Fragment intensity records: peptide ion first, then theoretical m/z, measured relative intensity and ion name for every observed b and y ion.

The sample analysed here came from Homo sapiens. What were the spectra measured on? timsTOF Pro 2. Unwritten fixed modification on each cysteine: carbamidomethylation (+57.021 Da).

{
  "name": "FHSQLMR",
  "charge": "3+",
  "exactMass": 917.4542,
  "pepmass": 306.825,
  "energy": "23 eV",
  "mz": [634.334, 500.225, 419.243, 372.167, 317.671, 307.158, 306.159, 285.135],
  "intensity": [455, 365, 507, 530, 43, 114, 999, 213],
  "label": ["y5+", "b4+", "y3+", "b3+", "y5++", "b5++", "y2+", "b2+"]
}

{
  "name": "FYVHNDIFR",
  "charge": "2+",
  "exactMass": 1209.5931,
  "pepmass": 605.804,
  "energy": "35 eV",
  "mz": [1063.532, 1036.489, 900.469, 889.420, 801.400, 776.336, 664.341, 661.309, 550.298, 547.266, 435.271, 322.187, 311.139],
  "intensity": [75, 63, 354, 61, 999, 75, 359, 69, 109, 71, 197, 96, 309],
  "label": ["y8+", "b8+", "y7+", "b7+", "y6+", "b6+", "y5+", "b5+", "y4+", "b4+", "y3+", "y2+", "b2+"]
}

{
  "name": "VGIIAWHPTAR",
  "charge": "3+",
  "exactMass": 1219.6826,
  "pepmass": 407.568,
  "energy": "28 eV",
  "mz": [951.516, 838.432, 767.395, 640.382, 581.315, 561.314, 532.804, 476.262, 444.257, 419.720, 384.201, 347.204, 291.161],
  "intensity": [77, 651, 307, 33, 999, 78, 119, 205, 189, 182, 309, 91, 138],
  "label": ["y8+", "y7+", "y6+", "b6+", "y5+", "y10++", "y9++", "y8++", "y4+", "y7++", "y6++", "y3+", "y5++"]
}